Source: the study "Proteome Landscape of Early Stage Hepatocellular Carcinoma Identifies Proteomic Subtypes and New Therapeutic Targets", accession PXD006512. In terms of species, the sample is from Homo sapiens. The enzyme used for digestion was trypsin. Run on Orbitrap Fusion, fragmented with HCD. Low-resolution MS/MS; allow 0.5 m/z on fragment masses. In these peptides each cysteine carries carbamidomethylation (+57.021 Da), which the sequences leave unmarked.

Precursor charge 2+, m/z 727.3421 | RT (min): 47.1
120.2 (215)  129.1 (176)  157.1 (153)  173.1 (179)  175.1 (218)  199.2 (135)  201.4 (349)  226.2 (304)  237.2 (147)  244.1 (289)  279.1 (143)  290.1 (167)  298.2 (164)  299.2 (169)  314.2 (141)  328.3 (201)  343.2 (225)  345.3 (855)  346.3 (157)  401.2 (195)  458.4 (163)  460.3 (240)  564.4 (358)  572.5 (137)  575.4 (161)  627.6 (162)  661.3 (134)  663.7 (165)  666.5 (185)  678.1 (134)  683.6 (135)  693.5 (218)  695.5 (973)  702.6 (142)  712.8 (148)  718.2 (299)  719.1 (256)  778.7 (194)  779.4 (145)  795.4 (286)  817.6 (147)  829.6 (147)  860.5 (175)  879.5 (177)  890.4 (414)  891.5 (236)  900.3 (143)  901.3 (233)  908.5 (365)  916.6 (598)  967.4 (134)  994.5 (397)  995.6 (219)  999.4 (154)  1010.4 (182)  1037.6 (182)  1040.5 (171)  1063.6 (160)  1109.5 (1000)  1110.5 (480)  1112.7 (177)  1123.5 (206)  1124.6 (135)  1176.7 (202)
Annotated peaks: y1 (175.1), y3 (345.3), y4 (460.3), y5 (575.4), y8 (890.4), y11^2 (627.6), b3 (314.2), b5 (564.4), b8 (879.5), b9 (994.5), b10 (1109.5), y1-H2O (157.1), y9-NH3 (1010.4), y10-NH3 (1123.5), a2 (173.1), y8 isotope (891.5), b9 isotope (995.6), b10 isotope (1110.5), y10-NH3 isotope (1124.6)
Assignment: SLIIDEGEDDLGR with a sodium ion in place of a proton (+21.982 Da) (unlocalised)
Probability correct: 0.90
Protein match: Copper chaperone for superoxide dismutase (CCS, O14618) | Taxon: Homo sapiens | Measured neutral mass: 1452.670 Da